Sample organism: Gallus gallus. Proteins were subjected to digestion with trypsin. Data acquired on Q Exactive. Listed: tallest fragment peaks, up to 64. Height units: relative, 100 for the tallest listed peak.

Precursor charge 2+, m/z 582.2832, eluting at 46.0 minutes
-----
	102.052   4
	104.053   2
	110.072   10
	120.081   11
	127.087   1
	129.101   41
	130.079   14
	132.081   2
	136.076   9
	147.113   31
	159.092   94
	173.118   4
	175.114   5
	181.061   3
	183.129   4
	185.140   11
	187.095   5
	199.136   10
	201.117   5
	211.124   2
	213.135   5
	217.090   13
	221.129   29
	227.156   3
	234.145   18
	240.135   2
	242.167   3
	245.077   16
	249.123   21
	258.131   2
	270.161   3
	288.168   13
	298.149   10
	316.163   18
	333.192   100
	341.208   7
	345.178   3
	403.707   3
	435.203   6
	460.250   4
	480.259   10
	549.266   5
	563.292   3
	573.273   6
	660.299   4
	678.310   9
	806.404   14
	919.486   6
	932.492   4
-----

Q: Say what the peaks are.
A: 147.113 = y1, 234.145 = y2, 549.266 = y4, 678.310 = y5, 806.404 = y6, 403.707 = y6^2, 919.486 = y7, 460.250 = y7^2, 245.077 = b2, 129.101 = y1-H2O, 345.178 = y3-H2O, 660.299 = y5-H2O, 573.273 = precursor-H2O^2, 159.092 = imm(W)

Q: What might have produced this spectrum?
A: DEIKEWESK (prob. 99%)

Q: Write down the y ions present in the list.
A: y1, y2, y4, y5, y6 and y7.